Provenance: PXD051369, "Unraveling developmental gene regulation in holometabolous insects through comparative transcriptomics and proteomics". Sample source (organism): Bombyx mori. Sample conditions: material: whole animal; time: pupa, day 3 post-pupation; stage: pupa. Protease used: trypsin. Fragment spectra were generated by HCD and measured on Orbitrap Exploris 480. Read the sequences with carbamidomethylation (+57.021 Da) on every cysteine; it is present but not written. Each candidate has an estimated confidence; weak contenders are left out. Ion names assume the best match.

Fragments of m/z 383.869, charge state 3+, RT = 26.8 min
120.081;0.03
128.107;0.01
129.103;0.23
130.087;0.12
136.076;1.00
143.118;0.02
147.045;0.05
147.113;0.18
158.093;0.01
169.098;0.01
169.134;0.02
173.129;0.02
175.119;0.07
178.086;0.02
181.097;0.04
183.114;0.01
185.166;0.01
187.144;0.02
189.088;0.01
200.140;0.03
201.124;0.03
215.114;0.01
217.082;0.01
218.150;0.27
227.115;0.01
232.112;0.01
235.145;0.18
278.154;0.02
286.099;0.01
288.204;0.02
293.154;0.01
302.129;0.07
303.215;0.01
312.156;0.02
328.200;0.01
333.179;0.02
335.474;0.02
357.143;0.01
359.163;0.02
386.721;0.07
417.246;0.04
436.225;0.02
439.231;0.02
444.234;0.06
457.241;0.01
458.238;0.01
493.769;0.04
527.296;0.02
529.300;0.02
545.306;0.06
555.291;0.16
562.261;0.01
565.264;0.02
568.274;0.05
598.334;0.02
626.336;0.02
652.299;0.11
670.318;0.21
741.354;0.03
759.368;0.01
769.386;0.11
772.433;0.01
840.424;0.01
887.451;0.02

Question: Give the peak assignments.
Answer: 147.113: y1 +K, 218.150: y2 +A, 333.179: y3 +D, 529.300: y5 +PV, 772.433: y7 +SR, 386.721: y7^2, 444.234: y8^2 +D, 493.769: y9^2 +V, 129.103: y1-H2O, 130.087: y1-NH3, 200.140: y2-H2O, 201.124: y2-NH3, 235.145: a2, 312.156: int(PVD), 458.238: int(VDSR), 136.076: Imm-Y

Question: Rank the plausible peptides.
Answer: YVDSRPVDAK
Estimated probability: 0.99

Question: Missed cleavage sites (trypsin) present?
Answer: No, none.

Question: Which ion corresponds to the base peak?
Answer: m/z 136.076 is identified as Imm-Y, representing the immonium ion of tyrosine.

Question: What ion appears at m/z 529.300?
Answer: The signal at m/z 529.300 is annotated y5: the last 5 residues (PVDAK), charge 1+.

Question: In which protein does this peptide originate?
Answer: CHK kinase-like domain-containing protein (101744771, A0A8R2DNN7), residues 283 to 292.